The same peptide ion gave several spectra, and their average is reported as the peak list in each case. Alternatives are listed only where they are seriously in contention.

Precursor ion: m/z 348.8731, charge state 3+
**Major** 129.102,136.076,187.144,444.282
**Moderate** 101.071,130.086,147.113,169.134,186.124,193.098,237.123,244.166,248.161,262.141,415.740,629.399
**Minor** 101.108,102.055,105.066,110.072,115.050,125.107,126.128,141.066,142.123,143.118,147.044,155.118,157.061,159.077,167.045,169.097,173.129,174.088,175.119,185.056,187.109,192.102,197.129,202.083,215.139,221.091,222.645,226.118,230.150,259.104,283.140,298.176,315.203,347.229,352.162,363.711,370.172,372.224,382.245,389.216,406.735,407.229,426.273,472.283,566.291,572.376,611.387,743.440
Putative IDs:
* TLSNGKPVTK [confident]
Monoisotopic mass: 1043.5975 Da; Intensity explained: 59%; Bonds covered: 9 of 9; Protein: Malate synthase A (aceB, P08997); Organism: Escherichia coli; Order not shown by the fragments: none
Ion assignments: a_2 187.14, y_1-H2O 129.10, y_4 444.28, y_1 147.11, y_8^2+ 415.74, y_2 248.16, y_1-NH3 130.09, y_6 629.40, GK internal 186.12, SN internal 202.08, y_7^2+ 372.22, b_2 215.14, PVT internal 298.18, b_2-H2O 197.13, y_8-NH3^2+ 407.23, y_2-H2O 230.15, y_7 743.44, y_4^2+ 222.65, y_3 347.23, y_7-NH3^2+ 363.71, y_9^2+ 472.28, y_4-H2O 426.27, y_8-H2O^2+ 406.74, y_6^2+ 315.20, y_5 572.38, SN-CO internal 174.09, SNG internal 259.10, GKPV internal 382.25, imm K 101.11, y_6-H2O 611.39

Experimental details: Sample source (organism): Escherichia coli. MS2 fragmentation method: HCD.